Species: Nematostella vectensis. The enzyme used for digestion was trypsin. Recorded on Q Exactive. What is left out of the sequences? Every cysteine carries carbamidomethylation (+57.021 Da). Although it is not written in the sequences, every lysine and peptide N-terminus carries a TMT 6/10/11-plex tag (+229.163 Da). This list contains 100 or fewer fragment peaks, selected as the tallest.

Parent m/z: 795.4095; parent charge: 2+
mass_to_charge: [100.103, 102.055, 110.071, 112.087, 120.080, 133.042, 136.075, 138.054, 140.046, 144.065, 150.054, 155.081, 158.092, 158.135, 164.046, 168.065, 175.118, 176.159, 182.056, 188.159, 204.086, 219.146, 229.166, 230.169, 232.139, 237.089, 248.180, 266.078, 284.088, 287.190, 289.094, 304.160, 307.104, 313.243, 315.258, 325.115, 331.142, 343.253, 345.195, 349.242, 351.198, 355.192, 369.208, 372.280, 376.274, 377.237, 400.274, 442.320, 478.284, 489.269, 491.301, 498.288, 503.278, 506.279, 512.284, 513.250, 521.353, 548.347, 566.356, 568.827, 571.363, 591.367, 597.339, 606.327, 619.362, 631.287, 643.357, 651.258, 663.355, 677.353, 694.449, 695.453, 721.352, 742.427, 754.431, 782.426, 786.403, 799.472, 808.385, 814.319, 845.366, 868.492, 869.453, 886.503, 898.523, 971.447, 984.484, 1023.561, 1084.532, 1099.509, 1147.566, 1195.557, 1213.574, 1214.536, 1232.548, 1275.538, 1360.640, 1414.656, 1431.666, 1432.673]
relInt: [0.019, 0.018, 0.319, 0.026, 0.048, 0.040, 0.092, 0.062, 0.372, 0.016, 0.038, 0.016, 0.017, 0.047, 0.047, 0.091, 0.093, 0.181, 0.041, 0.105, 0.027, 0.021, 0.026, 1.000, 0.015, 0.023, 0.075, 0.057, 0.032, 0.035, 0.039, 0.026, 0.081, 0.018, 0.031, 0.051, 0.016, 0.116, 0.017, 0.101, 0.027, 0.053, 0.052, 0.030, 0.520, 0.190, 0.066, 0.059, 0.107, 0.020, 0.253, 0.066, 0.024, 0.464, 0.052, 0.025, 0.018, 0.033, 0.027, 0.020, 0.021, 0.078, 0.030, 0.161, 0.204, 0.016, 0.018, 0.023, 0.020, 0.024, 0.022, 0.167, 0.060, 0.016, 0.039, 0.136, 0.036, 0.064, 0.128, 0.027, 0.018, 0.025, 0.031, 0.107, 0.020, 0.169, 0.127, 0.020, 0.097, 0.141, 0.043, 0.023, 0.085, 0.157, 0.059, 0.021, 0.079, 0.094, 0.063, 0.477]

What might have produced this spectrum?
FEIYSDDDK (confidence 99%)

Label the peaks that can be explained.
102.055 E immonium | 120.080 F immonium | 136.075 Y immonium | 230.169 intact tag | 349.242 a1 | 376.274 y1 | 377.237 b1 | 478.284 a2 | 491.301 y2 | 506.279 b2 | 591.367 a3 | 606.327 y3 | 619.362 b3 | 721.352 y4 | 754.431 a4 | 782.426 b4 | 786.403 prec-H2O++ | 808.385 y5 | 869.453 b5 | 971.447 y6 | 984.484 b6 | 1084.532 y7 | 1099.509 b7 | 1195.557 y8-H2O | 1213.574 y8 | 1214.536 b8

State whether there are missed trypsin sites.
None present.

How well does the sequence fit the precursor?
The error is +1.1 ppm, given a calculated m/z of 795.4086.

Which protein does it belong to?
Ig-like domain-containing protein (NEMVEDRAFT_v1g81070, A7RGM2), residues 502 to 510.